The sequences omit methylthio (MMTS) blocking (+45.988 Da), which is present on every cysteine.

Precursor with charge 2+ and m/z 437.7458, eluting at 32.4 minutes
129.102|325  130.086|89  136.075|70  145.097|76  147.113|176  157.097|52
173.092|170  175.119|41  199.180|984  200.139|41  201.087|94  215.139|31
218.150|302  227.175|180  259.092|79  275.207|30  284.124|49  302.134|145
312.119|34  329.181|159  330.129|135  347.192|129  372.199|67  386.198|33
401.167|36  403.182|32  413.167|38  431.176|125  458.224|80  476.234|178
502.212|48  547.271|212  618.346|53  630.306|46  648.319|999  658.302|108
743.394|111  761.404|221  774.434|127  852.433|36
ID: LLTAEEAK
P(correct): 0.99
Theoretical neutral mass: 873.4807 Da | Precursor error: -4.2 ppm | Share of listed intensity explained: 89% | Cleavages seen: 7 of 7 | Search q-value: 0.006
Fragment matches: 129.102 -> y1-H2O, 130.086 -> y1-NH3, 145.097 -> int. TA-CO, 147.113 -> y1, 173.092 -> int. TA, 199.180 -> a2, 200.139 -> y2-H2O, 201.087 -> int. AE, 215.139 -> int. LT, 218.150 -> y2, 227.175 -> b2, 259.092 -> int. EE, 284.124 -> int. TAE-H2O, 302.134 -> int. TAE, 312.119 -> int. AEE-H2O, 329.181 -> y3-H2O, 330.129 -> int. AEE, 347.192 -> y3, 372.199 -> y7-H2O^2+, 401.167 -> int. AEEA, 431.176 -> int. TAEE, 458.224 -> y4-H2O, 476.234 -> y4, 547.271 -> y5, 630.306 -> y6-H2O, 648.319 -> y6, 743.394 -> y7-H2O, 761.404 -> y7

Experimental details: The origin of the sample is Marchantia polymorpha. The digest was prepared with trypsin. Instrument used: Orbitrap Exploris 480. Fragmentation used: HCD.